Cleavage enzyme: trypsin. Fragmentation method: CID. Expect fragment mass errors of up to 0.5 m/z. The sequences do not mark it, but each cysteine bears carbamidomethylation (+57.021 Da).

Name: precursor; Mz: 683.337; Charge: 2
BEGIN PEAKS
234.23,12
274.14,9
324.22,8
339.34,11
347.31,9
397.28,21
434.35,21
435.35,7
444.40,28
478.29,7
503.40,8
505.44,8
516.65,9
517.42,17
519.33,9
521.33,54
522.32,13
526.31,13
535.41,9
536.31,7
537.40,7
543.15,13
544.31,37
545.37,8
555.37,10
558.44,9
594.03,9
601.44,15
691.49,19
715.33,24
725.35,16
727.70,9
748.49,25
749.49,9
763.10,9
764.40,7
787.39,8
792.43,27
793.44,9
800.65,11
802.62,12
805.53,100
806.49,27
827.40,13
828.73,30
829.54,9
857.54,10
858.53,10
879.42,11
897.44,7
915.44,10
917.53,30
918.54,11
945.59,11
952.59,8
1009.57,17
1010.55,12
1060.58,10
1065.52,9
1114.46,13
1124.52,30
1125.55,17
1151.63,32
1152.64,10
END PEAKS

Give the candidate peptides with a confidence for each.
QLDGM[Oxidation]GGGISSLSK
Confidence: near certain

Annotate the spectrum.
ion	m/z
y2+	234.23
y3+	347.31
b4-NH3+	397.28
y4+	434.35
y4+ iso1	435.35
y5-H2O+	503.40
y11++	505.44
y5+	521.33
y5+ iso1	522.32
b5-NH3+	544.31
b5-NH3+ iso1	545.37
y7+	691.49
b8-NH3+	715.33
y8+	748.49
y8+ iso1	749.49
y9+	805.53
y9+ iso1	806.49
b9-H2O+	827.40
b10-NH3+	915.44
y10+	952.59
y11+	1009.57
y11+ iso1	1010.55
y12+	1124.52
y12+ iso1	1125.55

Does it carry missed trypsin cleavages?
It has none.

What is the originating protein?
PrpF family protein (B9G79_05035, A0A1Z3N683, Bdellovibrio bacteriovorus), residues 50 to 63.

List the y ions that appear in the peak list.
y2, y3, y4, y5, y7, y8, y9, y10, y11 and y12.